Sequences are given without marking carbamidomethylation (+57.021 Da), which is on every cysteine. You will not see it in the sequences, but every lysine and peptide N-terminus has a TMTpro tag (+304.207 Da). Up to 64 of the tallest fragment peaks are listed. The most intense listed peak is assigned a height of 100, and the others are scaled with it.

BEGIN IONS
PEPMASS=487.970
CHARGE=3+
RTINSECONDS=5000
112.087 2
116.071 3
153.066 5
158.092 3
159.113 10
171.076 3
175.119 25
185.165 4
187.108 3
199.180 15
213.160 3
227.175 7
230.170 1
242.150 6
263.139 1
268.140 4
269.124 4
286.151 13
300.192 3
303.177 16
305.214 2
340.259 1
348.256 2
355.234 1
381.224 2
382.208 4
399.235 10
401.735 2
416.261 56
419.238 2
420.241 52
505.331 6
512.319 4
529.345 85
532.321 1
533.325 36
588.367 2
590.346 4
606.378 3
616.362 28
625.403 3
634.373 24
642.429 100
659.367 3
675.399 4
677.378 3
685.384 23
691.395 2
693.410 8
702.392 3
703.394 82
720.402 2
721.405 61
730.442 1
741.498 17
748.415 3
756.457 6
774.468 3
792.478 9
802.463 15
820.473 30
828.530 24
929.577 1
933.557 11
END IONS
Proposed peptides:
  DLTSVLILQR (confidence 0.99)
Chemical formula: C59[13C]7H117N15[15N]2O19
Matched intensity: 89%
Precursor neutral mass: 1460.888 Da
Residues the ladder does not order: none
Peak labels:
y1 175.12
y2 303.18
y3 416.26
y4 529.35
y5 642.43
y6 741.50
y7 828.53
y8 929.58
b1 420.24
b2 533.33
b3 634.37
b4 721.41
b5 820.47
b6 933.56
y1-NH3 158.09
y2-NH3 286.15
y3-NH3 399.24
y4-NH3 512.32
y5-NH3 625.40
b3-H2O 616.36
b4-H2O 703.39
b5-H2O 802.46
a2 505.33
a3 606.38
a4 693.41
a5 792.48
int(SV-CO) 159.11
int(VL-CO) 185.17
int(SV) 187.11
int(LI-CO) 199.18
int(VL) 213.16
int(LI) 227.18
int(LQ) 242.15
int(SVL) 300.19
int(LIL) 340.26
int(ILQ) 355.23
immonium R-NH3 112.09
intact tag 305.21

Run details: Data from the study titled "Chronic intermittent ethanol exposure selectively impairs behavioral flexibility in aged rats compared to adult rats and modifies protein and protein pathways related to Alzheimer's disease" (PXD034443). organism=Rattus norvegicus. Conditions of this sample: material: hippocampus; time: aged (70 weeks old at start); tmt mix: ethanol gavage and water gavage rats; fraction: 14. Digestion was done with trypsin. Spectra were acquired on Q Exactive HF.